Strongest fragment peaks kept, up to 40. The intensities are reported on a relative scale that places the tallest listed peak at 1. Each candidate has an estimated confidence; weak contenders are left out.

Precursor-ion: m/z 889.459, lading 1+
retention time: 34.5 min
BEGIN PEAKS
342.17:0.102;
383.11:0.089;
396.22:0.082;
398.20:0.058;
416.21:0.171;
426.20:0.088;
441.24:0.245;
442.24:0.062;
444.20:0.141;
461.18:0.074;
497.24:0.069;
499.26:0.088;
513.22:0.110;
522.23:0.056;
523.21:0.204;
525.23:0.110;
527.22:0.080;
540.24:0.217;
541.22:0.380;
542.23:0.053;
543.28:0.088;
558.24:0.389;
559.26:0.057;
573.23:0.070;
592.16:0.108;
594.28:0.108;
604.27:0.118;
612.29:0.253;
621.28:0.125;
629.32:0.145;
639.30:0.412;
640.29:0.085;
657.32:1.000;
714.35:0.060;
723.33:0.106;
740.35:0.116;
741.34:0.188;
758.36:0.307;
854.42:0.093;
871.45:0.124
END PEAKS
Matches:
* VASGENVTL (confidence 65%)
* SEGGLNVTL (confidence 25%)
Precursor neutral mass: 888.452 Da
Peaks accounted for (first sequence):
- b5, 444.20
- b6, 558.24
- b7, 657.32
- b8, 758.36
- b5-H2O, 426.20
- b6-H2O, 540.24
- b6-NH3, 541.22
- b7-H2O, 639.30
- b7-NH3, 640.29
- b8-H2O, 740.35
- b8-NH3, 741.34
- a5, 416.21
- a7, 629.32
- precursor-H2O, 871.45
- b6-NH3 isotope, 542.23
- b6 isotope, 559.26

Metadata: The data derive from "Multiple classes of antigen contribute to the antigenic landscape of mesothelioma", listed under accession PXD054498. The sample material stems from Homo sapiens. Sample details: material: pleural effusion cells; clinical group: epithelioid malignant pleural mesothelioma; extract: HLA class I peptides (W6/32 immunoprecipitation). Keep in mind that nobody digested this sample with a protease before measuring it. Instrument = Bruker Daltonics timsTOF series.